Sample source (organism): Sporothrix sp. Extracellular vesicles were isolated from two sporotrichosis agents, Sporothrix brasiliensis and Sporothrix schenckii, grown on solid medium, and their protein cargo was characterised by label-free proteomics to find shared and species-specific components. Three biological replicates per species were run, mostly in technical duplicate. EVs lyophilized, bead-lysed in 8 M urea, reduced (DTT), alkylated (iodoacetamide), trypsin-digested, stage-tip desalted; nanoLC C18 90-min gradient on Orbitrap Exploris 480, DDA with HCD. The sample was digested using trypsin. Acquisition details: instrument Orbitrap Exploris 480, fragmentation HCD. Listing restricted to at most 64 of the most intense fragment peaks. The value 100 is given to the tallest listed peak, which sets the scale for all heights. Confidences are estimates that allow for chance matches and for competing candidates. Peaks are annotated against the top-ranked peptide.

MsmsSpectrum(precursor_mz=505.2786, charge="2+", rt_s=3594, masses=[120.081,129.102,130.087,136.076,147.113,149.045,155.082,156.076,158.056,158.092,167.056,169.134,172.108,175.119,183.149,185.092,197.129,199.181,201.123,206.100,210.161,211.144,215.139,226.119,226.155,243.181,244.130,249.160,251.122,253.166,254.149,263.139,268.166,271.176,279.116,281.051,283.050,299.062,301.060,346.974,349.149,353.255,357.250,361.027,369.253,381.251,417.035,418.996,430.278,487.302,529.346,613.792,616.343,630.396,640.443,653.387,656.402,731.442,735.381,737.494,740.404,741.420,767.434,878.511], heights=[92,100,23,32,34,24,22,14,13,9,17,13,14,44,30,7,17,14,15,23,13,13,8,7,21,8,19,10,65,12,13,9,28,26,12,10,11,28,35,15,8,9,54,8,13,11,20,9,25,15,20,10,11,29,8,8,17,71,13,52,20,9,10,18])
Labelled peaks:
175.119  y1 +R
430.278  y4 +AAL
529.346  y5 +V
630.396  y6 +T
731.442  y7 +T
878.511  y8 +F
279.116  b2 +MF
158.092  y1-NH3
271.176  y2-NH3
251.122  a2
120.081  imm. F
Assignment: MFTTVAALR, probability 99%
Calculated mass: 1008.5426 Da
Precursor mass error: +0.0 ppm
Explained intensity: 30%
Measured neutral mass: 1008.543 Da
Order not fixed by the main ion series: A6-L8